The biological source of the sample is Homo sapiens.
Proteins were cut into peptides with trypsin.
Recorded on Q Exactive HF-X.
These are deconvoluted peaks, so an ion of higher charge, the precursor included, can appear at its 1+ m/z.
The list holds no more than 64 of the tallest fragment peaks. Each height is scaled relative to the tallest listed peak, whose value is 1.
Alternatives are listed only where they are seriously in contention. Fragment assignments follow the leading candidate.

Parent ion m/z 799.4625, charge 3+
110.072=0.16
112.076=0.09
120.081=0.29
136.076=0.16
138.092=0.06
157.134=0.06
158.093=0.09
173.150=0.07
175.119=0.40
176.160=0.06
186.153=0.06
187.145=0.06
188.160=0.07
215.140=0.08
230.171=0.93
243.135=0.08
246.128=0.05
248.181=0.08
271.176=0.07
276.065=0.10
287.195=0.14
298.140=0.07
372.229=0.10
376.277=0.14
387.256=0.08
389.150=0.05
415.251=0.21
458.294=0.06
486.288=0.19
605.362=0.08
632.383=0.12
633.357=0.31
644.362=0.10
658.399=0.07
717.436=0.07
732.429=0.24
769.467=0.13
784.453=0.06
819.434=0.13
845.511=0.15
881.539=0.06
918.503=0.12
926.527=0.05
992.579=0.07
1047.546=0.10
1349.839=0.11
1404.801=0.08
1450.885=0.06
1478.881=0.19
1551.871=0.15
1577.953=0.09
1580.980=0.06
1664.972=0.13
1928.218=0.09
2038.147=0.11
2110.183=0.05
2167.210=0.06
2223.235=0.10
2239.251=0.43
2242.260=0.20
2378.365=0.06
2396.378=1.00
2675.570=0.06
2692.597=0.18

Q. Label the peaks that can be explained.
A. 175.119: y1 +R | 819.434: y8 | 918.503: y9 +V | 1047.546: y10 +E | 1404.801: y11 +K(+229.16) | 1551.871: y12 +F | 2110.183: y17 | 287.195: b1 +(+229.16)-G | 415.251: b2 +Q | 486.288: b3 +A | 633.357: b4 +F | 732.429: b5 +V | 845.511: b6 +I | 992.579: b7 +F | 1349.839: b8 +K(+229.16) | 1478.881: b9 +E | 1577.953: b10 +V | 1664.972: b11 +S | 2038.147: b15 | 158.093: y1-NH3 | 271.176: y2-NH3 | 387.256: a2 | 458.294: a3 | 605.362: a4 | 1450.885: a9 | 2396.378: precursor | 120.081: immonium F | 230.171: cleaved tag

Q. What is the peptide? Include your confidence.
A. (+229.16)-GQAFVIFK(+229.16)EVSSATNALR (prob. 99%)

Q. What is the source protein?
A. U1 small nuclear ribonucleoprotein A (SNRPA, P09012), residues 53 to 70.

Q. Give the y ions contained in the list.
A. y1, y8, y9, y10, y11, y12 and y17.